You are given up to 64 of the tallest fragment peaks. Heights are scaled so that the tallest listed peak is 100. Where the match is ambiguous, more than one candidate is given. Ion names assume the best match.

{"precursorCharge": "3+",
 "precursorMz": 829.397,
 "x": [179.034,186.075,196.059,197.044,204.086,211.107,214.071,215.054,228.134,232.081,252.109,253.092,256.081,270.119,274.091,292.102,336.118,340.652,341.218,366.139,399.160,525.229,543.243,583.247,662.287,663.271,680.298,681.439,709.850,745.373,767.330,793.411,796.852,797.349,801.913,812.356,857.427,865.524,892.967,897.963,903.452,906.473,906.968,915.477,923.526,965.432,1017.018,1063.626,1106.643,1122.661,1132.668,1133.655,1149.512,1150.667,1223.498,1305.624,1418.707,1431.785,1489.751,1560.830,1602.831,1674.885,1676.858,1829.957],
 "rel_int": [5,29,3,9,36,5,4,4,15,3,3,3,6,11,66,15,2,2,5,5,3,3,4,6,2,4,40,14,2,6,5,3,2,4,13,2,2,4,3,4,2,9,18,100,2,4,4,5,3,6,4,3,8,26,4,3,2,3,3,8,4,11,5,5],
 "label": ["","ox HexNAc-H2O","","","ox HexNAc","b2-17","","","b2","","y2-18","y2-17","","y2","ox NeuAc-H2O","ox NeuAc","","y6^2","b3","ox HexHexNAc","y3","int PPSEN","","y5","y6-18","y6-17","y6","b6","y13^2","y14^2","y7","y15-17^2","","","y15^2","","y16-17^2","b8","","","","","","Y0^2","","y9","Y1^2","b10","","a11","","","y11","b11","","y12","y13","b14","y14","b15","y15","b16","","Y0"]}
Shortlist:
1) VQLALRPSPTSPPSENH and O-linked sugar of composition HexNAc1Hex1NeuAc1 (+656.228 Da), position not fixed by the fragments | probable, 90%
Measured neutral mass: 2485.169 Da

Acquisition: Proteolysis: trypsin.